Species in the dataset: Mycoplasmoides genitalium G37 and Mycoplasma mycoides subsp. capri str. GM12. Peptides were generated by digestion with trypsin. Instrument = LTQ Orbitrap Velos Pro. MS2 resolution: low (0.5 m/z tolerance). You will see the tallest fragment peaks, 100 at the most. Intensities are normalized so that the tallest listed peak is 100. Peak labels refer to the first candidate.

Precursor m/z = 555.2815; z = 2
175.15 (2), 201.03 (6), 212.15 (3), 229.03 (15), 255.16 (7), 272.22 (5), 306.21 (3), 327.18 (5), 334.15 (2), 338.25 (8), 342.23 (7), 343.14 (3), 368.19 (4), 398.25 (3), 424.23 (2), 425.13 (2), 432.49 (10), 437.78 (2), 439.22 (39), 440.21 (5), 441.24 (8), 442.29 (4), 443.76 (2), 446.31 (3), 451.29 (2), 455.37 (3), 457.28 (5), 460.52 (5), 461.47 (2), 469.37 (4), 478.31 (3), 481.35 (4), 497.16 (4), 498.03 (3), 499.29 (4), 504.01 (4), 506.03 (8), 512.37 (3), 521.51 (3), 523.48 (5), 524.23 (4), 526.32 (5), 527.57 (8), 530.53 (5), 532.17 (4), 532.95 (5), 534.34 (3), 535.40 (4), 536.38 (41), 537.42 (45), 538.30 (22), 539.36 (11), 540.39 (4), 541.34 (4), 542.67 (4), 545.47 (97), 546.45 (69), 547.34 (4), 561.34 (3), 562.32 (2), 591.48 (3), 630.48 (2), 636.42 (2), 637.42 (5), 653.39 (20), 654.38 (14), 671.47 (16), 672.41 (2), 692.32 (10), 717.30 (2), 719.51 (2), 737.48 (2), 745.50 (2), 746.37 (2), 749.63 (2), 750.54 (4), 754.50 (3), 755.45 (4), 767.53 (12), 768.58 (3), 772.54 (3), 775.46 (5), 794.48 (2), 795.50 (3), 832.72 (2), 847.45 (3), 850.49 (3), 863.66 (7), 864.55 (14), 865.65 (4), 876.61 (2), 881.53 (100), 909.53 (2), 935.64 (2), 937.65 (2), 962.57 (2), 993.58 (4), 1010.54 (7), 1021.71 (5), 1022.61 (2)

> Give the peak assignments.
{"y1": 175.15, "b2": 229.03, "y2": 338.25, "y7-H2O 2+": 432.49, "y3": 439.22, "b4": 457.28, "y4-H2O": 534.34, "y5-NH3": 636.42, "y5": 653.39, "b6": 671.47, "b6 isotope": 672.41, "b7-H2O": 754.50, "b7-NH3": 755.45, "y6": 767.53, "y6 isotope": 768.58, "b7": 772.54, "y7-NH3": 864.55, "y7-NH3 isotope": 865.65, "y7": 881.53, "b8": 935.64, "y8": 1010.54}

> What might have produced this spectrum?
VENNTITYR, probability 99%

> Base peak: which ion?
The peak at m/z 881.53 is assigned to y7, which represents the last 7 residues (NNTITYR), charge 1+.

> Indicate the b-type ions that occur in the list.
b2, b4, b6, b7 and b8.